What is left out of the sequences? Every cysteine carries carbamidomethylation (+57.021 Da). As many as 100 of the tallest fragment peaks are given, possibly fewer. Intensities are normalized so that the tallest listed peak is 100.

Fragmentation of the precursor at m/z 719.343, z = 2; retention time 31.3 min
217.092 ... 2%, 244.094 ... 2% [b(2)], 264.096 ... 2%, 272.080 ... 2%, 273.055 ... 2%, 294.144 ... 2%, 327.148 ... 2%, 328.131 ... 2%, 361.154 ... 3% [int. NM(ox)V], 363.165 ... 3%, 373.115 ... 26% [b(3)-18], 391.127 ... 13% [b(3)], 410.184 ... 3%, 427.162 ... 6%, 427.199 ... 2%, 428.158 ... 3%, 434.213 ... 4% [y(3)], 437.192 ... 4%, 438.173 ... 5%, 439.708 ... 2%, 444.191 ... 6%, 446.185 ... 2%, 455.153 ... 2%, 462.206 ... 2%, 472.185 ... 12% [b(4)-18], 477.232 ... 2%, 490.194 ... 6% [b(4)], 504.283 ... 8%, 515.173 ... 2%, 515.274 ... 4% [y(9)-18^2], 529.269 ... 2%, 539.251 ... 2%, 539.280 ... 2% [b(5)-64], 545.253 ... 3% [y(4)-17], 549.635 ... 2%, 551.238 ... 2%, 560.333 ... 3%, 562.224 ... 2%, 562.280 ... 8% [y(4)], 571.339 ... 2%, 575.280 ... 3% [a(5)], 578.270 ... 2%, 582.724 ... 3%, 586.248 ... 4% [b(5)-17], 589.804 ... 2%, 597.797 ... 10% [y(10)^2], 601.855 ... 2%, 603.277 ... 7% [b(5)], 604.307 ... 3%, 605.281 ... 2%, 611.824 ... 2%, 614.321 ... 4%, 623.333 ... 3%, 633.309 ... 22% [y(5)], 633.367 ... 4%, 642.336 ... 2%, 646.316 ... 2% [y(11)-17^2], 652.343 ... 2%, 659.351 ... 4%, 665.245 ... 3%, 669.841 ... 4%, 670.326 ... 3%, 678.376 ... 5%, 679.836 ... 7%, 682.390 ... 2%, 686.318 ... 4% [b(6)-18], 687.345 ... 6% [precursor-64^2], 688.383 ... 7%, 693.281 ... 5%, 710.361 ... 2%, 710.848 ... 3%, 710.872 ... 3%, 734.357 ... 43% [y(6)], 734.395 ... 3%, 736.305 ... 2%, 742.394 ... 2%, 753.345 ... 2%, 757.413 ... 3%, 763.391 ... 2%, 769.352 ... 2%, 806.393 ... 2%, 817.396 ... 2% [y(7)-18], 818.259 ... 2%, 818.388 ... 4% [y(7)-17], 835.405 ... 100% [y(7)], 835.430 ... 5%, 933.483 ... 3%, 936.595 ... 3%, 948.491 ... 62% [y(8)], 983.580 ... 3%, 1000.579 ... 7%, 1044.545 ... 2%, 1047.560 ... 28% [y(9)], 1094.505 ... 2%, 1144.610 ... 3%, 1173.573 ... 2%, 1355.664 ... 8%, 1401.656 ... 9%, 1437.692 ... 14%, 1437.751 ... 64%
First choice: ENM(ox)VLTTAQCVR - high, 99%
Mods: oxidation on M3
Calculated mass: 1436.6752 Da
Bond coverage: 8 of 11
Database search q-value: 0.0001

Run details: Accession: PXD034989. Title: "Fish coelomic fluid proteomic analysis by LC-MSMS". The digest was prepared with trypsin. MS instrument: timsTOF Pro.